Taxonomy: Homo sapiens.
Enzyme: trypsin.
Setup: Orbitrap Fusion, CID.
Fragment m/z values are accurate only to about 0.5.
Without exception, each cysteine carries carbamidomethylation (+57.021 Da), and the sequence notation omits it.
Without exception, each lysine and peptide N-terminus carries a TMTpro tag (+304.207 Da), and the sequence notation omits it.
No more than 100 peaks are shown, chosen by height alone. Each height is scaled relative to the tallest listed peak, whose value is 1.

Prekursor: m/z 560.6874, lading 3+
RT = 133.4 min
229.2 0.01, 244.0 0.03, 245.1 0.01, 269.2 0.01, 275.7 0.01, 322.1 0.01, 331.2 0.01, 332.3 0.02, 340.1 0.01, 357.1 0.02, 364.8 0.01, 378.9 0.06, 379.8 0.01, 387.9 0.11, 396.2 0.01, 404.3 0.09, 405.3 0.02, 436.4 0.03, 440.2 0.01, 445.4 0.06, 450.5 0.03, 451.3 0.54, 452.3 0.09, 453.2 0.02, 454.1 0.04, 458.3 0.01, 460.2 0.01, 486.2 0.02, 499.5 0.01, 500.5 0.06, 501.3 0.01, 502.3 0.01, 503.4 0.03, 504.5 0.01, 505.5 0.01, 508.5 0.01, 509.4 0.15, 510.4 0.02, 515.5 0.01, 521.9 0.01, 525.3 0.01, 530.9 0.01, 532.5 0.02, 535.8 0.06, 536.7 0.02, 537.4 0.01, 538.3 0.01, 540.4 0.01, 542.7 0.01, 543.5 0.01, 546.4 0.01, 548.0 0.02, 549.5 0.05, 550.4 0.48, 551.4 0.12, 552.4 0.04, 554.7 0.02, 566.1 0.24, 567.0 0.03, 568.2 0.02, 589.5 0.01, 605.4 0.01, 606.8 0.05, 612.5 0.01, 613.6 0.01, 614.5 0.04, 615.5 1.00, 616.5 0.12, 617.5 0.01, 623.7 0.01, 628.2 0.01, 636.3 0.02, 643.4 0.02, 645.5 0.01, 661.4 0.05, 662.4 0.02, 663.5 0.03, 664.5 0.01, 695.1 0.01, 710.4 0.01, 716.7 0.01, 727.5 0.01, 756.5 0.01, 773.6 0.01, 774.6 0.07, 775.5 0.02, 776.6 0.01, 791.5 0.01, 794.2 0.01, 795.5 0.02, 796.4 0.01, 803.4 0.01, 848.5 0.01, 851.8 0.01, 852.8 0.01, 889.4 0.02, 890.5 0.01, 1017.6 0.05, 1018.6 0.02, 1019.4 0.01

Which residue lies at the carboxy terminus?
It is lysine (K).

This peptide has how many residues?
Its length is 10 residues.

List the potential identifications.
1) VVGTIDQLVK | 99%

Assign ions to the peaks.
378.9 b5-H2O(2+)
387.9 b5(2+)
404.3 b1
405.3 b1 M+1
436.4 b6-H2O(2+)
451.3 y1
452.3 y1 M+1
454.1 y5(2+)
503.4 b2
504.5 b2 M+1
509.4 b7(2+)
550.4 y2
551.4 y2 M+1
566.1 b8(2+)
615.5 b9(2+)
643.4 b4-H2O
661.4 b4
662.4 b4 M+1
663.5 y3
664.5 y3 M+1
889.4 b6
890.5 b6 M+1
1017.6 b7
1018.6 b7 M+1

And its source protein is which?
SURP and G-patch domain-containing protein 2 (SUGP2, Q8IX01), residues 586 to 595.

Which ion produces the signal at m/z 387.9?
The ion b5(2+) accounts for m/z 387.9: the first 5 residues (VVGTI), charge 2+.